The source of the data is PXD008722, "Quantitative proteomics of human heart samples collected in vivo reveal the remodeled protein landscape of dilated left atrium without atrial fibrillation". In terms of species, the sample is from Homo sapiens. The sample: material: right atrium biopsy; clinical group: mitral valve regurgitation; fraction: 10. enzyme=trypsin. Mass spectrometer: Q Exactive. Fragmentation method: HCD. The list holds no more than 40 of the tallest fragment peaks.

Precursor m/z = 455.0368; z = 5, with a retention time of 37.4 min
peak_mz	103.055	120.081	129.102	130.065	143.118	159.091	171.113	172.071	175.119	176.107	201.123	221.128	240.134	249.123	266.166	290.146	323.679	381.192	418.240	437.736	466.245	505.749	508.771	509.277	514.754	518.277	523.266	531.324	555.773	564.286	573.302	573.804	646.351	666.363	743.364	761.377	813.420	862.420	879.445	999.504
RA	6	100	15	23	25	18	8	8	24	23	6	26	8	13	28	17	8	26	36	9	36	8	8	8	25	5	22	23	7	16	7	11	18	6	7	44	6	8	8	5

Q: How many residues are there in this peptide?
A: 19 residues in total.

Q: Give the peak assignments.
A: 120.08 immonium F, 143.12 int. GI-CO, 159.09 immonium W, 171.11 int. GI, 172.07 int. NG, 175.12 y(1), 221.13 a(2), 249.12 b(2), 266.17 y(4)^2+, 290.15 y(2), 323.68 y(5)^2+, 381.19 y(6)^2+, 418.24 y(3), 437.74 y(7)^2+, 466.25 y(8)^2+, 514.75 y(9)-NH3^2+, 523.27 y(9)^2+, 531.32 y(4), 555.77 b(9)-NH3^2+, 564.29 b(9)^2+, 646.35 y(5), 743.36 y(6)-H2O, 761.38 y(6), 813.42 b(7), 999.50 b(8)

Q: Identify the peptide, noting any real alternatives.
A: FTGIKHEWQVNGLDDIKDR
Chance of being right: 99%

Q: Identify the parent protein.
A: Cofilin-2 (CFL2, Q9Y281), residues 128 to 146.

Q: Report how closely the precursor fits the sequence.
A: Since the calculated m/z is 455.0362, the error works out to +1.4 ppm.